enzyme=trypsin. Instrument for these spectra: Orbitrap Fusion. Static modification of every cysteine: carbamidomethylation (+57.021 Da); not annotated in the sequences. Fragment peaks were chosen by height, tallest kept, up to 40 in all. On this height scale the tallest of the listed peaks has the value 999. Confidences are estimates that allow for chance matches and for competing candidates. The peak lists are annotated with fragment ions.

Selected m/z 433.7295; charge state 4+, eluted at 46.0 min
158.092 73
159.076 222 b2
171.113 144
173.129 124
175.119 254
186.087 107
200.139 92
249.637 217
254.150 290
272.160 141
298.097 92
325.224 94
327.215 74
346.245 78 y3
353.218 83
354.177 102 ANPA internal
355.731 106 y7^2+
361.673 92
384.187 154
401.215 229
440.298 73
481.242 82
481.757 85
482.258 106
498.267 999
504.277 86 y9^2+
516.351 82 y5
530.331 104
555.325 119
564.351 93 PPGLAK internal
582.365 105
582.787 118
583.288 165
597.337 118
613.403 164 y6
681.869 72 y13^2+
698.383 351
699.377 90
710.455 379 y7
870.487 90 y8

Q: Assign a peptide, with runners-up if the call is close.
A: SANPANAVHCPPGLAKK 99%

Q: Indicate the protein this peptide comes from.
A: Excinuclease ABC subunit A (SPO2213a, V5V0K4, Ruegeria pomeroyi), residues 44 to 60.